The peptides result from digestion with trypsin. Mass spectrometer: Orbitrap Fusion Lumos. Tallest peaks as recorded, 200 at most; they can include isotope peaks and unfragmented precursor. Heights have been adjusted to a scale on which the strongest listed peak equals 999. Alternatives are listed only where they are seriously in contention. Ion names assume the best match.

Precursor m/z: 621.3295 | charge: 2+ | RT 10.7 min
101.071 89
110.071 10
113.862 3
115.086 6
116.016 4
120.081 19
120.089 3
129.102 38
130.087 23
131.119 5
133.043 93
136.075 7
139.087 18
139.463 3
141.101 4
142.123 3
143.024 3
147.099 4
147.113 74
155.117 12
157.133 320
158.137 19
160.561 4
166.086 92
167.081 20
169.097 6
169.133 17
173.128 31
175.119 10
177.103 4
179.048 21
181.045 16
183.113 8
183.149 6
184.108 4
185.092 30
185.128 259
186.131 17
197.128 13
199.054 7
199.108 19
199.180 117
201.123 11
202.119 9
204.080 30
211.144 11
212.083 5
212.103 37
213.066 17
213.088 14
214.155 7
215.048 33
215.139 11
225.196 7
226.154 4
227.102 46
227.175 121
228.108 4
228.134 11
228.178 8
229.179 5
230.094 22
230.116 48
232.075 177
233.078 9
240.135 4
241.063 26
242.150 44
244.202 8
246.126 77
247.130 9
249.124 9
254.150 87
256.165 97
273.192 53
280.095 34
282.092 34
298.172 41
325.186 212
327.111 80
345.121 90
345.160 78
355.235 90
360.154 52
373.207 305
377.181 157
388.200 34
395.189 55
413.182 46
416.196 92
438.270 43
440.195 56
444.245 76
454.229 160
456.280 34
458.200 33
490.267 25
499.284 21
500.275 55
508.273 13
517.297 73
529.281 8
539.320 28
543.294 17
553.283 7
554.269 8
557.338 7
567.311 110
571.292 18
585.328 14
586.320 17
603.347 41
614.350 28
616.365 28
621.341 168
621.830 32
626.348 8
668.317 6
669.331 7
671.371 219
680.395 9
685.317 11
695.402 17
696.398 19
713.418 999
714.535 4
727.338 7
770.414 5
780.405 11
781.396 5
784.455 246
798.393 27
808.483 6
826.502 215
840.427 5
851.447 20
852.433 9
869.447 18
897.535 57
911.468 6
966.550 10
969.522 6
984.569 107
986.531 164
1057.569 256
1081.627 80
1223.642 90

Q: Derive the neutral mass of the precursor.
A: (m/z − 1.00728) × 2 = 1240.644 Da.

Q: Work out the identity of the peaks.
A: y3 at 373.21 | y8 at 784.46 | y7 at 671.37 | y10 at 984.57 | a1 at 133.04 | b3 at 345.12 | y11 at 1081.63 | b3-H2O at 327.11 | y4 at 444.25 | y1 at 147.11 | y9 at 897.54 | b4-H2O at 440.20 | int GLA at 242.15 | y1-H2O at 129.10 | y5-H2O at 539.32 | y6 at 614.35 | y1-NH3 at 130.09 | a2 at 230.09 | b9-H2O at 851.45 | b5 at 571.29 | b9 at 869.45 | a5 at 543.29 | int LGG at 228.13 | b8-H2O at 780.41 | b5-H2O at 553.28

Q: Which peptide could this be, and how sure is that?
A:
  C[+57.0215]PSILGGLAPEK (confidence 99%)

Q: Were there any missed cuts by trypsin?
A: No.

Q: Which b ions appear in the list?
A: b3, b5 and b9.

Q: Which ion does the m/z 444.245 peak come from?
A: At m/z 444.245: y4, corresponding to the last 4 residues (APEK), charge 1+.

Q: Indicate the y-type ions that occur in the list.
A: y1, y3, y4, y6, y7, y8, y9, y10 and y11.